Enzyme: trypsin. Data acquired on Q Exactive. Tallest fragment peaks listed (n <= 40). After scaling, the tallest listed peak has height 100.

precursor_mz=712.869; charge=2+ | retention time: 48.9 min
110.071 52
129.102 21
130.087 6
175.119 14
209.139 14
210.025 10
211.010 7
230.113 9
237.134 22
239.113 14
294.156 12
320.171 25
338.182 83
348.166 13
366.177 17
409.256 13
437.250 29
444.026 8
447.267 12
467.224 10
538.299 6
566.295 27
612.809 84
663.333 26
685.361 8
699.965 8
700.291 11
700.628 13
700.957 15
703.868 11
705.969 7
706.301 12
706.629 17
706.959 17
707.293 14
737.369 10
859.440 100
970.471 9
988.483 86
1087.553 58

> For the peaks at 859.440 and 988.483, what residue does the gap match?
Peak-to-peak difference 129.043; matches glutamate (E), residue mass 129.043.

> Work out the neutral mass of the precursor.
1423.723 Da, from (m/z − 1.00728) × 2.

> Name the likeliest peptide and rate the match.
VTHVEPWEKGSR
Reliability: 0.99

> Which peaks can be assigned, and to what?
859.440: y7; 988.483: y8; 612.809: y10++; 338.182: b3; 1087.553: y9; 110.071: immonium H; 437.250: b4; 566.295: b5; 663.333: y11++; 320.171: b3-H2O; 237.134: internal HV; 366.177: internal HVE; 239.113: internal TH; 175.119: y1; 209.139: internal HV-CO; 409.256: a4; 348.166: internal HVE-H2O; 447.267: y4; 703.868: precursor-H2O++; 467.224: internal THVE; 970.471: y8-H2O; 538.299: a5